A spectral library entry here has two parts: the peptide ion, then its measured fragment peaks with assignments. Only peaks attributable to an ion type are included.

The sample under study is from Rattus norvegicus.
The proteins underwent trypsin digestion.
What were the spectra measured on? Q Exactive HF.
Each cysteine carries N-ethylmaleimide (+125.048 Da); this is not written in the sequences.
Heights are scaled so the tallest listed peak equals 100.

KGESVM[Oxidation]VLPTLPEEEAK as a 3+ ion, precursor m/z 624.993
129.102 / 100% <y1-H2O>; 130.086 / 19% <y1-NH3>; 147.112 / 32% <y1>; 201.124 / 26% <y2-NH3>; 218.149 / 15% <y2>; 324.654 / 56% <b6++>; 329.181 / 9% <y3-H2O>; 351.668 / 14% <y6++>;
356.143 / 12% <int PEE>; 476.233 / 14% <y4>; 485.186 / 17% <int PEEE>; 501.270 / 32% <b5>; 507.262 / 10% <y9++>; 556.222 / 11% <int PEEEA>; 648.301 / 47% <b6>; 678.334 / 7% <y12-NH3++>;
702.331 / 97% <y6>; 729.362 / 8% <b7-H2O>; 747.371 / 90% <b7>; 815.402 / 17% <y7>; 860.460 / 24% <b8>; 916.454 / 10% <y8>; 995.501 / 16% <y9-H2O>; 1013.512 / 94% <y9>
Probability correct: 0.99

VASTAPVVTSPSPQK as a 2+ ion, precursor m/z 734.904
129.102 / 59% <y1-H2O>; 130.086 / 5% <y1-NH3>; 143.118 / 13% <a2>; 147.112 / 10% <y1>; 171.113 / 19% <b2>; 240.133 / 6% <b3-H2O>; 258.143 / 5% <b3>; 296.195 / 5% <int PVV>;
313.150 / 18% <int SPQ>; 331.160 / 14% <int ASTA>; 341.181 / 11% <b4-H2O>; 359.193 / 6% <b4>; 372.223 / 8% <y3>; 402.232 / 5% <a5>; 412.217 / 12% <b5-H2O>; 430.231 / 5% <b5>;
520.292 / 13% <y10++>; 556.310 / 20% <y5>; 643.351 / 25% <y6>; 744.387 / 19% <y7>; 843.461 / 15% <y8>; 942.526 / 5% <y9>; 1039.575 / 100% <y10>; 1110.616 / 14% <y11>;
1298.693 / 4% <y13>
Probability correct: 0.99